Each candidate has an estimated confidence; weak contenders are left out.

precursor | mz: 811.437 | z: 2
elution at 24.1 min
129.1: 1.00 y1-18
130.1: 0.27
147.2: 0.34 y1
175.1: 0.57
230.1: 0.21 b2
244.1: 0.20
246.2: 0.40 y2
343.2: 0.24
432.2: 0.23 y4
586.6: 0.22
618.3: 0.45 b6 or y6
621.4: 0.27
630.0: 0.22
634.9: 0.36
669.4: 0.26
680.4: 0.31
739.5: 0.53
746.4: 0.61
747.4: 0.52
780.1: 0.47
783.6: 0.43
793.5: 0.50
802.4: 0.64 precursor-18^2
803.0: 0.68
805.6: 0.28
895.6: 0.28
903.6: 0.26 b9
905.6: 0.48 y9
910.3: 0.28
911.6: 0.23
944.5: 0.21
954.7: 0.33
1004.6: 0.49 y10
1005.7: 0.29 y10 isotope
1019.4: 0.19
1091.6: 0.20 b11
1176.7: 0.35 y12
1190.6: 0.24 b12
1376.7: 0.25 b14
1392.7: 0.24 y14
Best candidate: KTSEGDVSVTSVSVVK (firm, 99%)
PTMs: none
Formula: C68H120N18O27
Theoretical neutral mass: 1620.8570 Da
Intensity explained: 42%
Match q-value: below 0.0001
Taxon: Mus musculus

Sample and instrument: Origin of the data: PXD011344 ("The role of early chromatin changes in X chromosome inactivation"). Source species: Mus musculus. Recorded for this sample: strain: TX1072 female embryonic stem cell line or derived clone; material: embryonic stem cell nuclear extract; extract: anti-FLAG immunoprecipitation, on-bead digest. The digest was prepared with trypsin. The mass spectrometer used was Orbitrap Fusion, with HCD as the fragmentation method. Fragment tolerance: 0.5 m/z.